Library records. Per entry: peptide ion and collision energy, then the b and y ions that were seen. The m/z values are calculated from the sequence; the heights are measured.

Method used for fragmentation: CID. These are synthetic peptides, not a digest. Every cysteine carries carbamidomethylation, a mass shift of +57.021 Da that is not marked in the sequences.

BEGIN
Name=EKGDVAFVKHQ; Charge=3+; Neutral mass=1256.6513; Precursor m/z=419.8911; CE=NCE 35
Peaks
147.0764 40 [y1], 256.1530 20 [y4++], 329.6872 100 [y5++], 365.2057 40 [y6++], 412.2303 40 [y3], 472.2534 100 [y8++], 500.7642 100 [y9++], 511.2987 100 [y4],
556.2984 100 [b10++], 564.8116 40 [y10++], 658.3671 40 [y5]
END

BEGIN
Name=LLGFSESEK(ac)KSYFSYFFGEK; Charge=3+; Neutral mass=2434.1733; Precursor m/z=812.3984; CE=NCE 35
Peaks
284.1969 1 [b3], 333.1768 1 [y3], 431.2653 2 [b4], 480.2453 2 [y4], 512.7424 2 [y8++], 581.3112 1 [b10++], 624.8271 2 [b11++], 627.3137 4 [y5],
647.3399 2 [b6], 701.8375 3 [y11++], 706.3588 8 [b12++], 779.8930 7 [b13++], 786.8903 2 [y12++], 790.3770 9 [y6], 851.4116 2 [y13++], 877.4091 14 [y7],
894.9276 7 [y14++], 959.4489 5 [y15++], 978.4749 1 [b16++], 1002.9649 22 [y16++], 1024.4774 23 [y8], 1033.5200 4 [b9], 1076.4991 8 [y17++], 1105.0099 100 [y18++],
1145.0411 1 [b19++], 1161.6150 6 [b10], 1187.5408 3 [y9], 1248.6471 1 [b11], 1274.5729 2 [y10]
END

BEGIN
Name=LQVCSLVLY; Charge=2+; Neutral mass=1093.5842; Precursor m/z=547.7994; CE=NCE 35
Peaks
182.0812 33 [y1], 242.1499 3 [b2], 295.1652 50 [y2], 341.2183 5 [b3], 394.2336 22 [y3], 501.2490 14 [b4], 507.3177 8 [y4], 588.2810 7 [b5],
594.3497 8 [y5], 701.3651 34 [b6], 754.3804 7 [y6], 800.4335 84 [b7], 853.4488 1 [y7], 913.5176 100 [b8]
END

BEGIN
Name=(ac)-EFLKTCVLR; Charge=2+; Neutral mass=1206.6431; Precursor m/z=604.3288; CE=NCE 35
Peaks
175.1190 1 [y1], 288.2030 3 [y2], 319.1288 41 [b2], 387.2714 3 [y3], 388.7260 20 [y6++], 432.2129 8 [b3], 445.2680 14 [y7++], 518.8022 74 [y8++],
547.3021 21 [y4], 560.3079 1 [b4], 648.3497 100 [y5], 661.3555 3 [b5], 776.4447 63 [y6], 889.5288 12 [y7], 1033.5387 2 [b8], 1036.5972 4 [y8]
END

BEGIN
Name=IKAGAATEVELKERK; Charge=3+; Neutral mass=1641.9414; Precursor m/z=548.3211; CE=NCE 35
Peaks
242.1863 7 [b2], 303.2139 1 [y2], 313.2234 2 [b3], 337.2214 2 [y5++], 432.2565 2 [y3], 451.2769 4 [y7++], 515.7982 1 [y8++], 560.3515 1 [y4],
566.3220 2 [y9++], 601.8406 3 [y10++], 637.3591 10 [y11++], 665.8699 24 [y12++], 670.8746 2 [b13++], 673.4355 1 [y5], 701.3884 100 [y13++], 742.4094 1 [b8],
748.9252 1 [b14++], 765.4359 9 [y14++], 970.5204 1 [b10]
END

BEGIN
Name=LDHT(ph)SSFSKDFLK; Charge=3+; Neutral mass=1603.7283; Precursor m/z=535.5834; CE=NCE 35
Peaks
183.5922 7 [b3++], 204.1363 7 [y3++], 229.1183 12 [b2], 260.1969 9 [y2], 261.6497 2 [y4++], 274.0992 4 [b4++], 317.6153 5 [b5++], 325.6972 4 [y5++],
361.1313 5 [b6++], 366.1772 9 [b3], 369.2133 18 [y6++], 407.2653 44 [y3], 434.6655 21 [b7++], 442.7475 30 [y7++], 478.1815 23 [b8++], 486.2635 28 [y8++],
522.2922 16 [y4], 529.7795 100 [y9++], 542.2289 9 [b9++], 547.1912 4 [b4], 599.7424 37 [b10++], 620.2865 7 [y10++], 634.2232 4 [b5], 650.3872 9 [y5],
673.2767 23 [b11++], 688.8159 30 [y11++], 721.2552 25 [b6], 729.8187 28 [b12++], 737.4192 26 [y6], 746.3294 46 [y12++], 868.3237 12 [b7], 884.4876 4 [y7],
955.3557 4 [b8]
END

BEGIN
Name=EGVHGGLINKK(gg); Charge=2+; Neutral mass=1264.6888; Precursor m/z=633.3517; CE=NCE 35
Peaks
240.6137 2 [b5++], 261.1557 31 [y1], 286.1397 2 [b3], 365.2345 4 [y5++], 389.2507 14 [y2], 393.7452 2 [y6++], 422.2560 1 [y7++], 423.1987 12 [b4],
439.2299 2 [b9++], 480.2201 11 [b5], 490.7854 100 [y8++], 503.2936 30 [y3], 537.2416 5 [b6], 540.3196 10 [y9++], 568.8304 53 [y10++], 616.3777 48 [y4],
650.3256 12 [b7], 729.4617 4 [y5], 763.4097 17 [b8], 786.4832 18 [y6], 843.5047 55 [y7], 877.4526 8 [b9], 980.5636 4 [y8], 1005.5476 24 [b10]
END

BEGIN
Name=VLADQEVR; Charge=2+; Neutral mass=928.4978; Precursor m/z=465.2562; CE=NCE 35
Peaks
175.1190 3 [y1], 213.1598 32 [b2], 274.1874 5 [y2], 284.1969 5 [b3], 359.1799 4 [y6++], 399.2238 4 [b4], 403.2299 4 [y3], 415.7220 9 [y7++],
527.2824 1 [b5], 531.2885 7 [y4], 646.3155 14 [y5], 656.3250 3 [b6], 717.3526 100 [y6], 755.3934 3 [b7], 830.4366 4 [y7]
END

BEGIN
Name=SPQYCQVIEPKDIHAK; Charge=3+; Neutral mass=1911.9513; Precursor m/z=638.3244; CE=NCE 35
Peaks
218.1499 2 [y2], 313.1506 3 [b3], 404.7374 21 [y7++], 468.2929 10 [y4], 469.2587 9 [y8++], 476.2140 5 [b4], 525.8007 11 [y9++], 575.3350 10 [y10++],
583.3198 3 [y5], 711.4148 3 [y6], 719.3796 37 [y12++], 723.3401 13 [b12++], 764.3032 2 [b6], 779.8821 2 [b13++], 800.9113 100 [y13++], 808.4676 13 [y7],
848.4116 7 [b14++], 863.3716 8 [b7], 864.9406 25 [y14++], 883.9302 9 [b15++], 937.5101 5 [y8], 976.4557 6 [b8], 1050.5942 3 [y9], 1105.4983 6 [b9]
END

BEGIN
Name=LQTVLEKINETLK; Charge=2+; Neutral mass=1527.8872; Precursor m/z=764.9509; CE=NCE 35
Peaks
242.1499 14 [b2], 260.1969 5 [y2], 343.1976 14 [b3], 361.2445 12 [y3], 442.2660 5 [b4], 487.7795 2 [y8++], 490.2871 9 [y4], 520.3110 5 [b9++],
544.3215 11 [y9++], 555.3501 9 [b5], 584.8323 5 [b10++], 593.8557 18 [y10++], 604.3301 33 [y5], 635.3561 23 [b11++], 644.3796 95 [y11++], 684.3926 18 [b6],
691.8981 4 [b12++], 708.4089 19 [y12++], 717.4141 56 [y6], 812.4876 9 [b7], 845.5091 58 [y7], 925.5717 21 [b8], 974.5517 75 [y8], 1039.6146 11 [b9],
1087.6357 100 [y9], 1168.6572 18 [b10], 1186.7042 30 [y10], 1269.7048 14 [b11], 1287.7518 68 [y11], 1382.7889 14 [b12]
END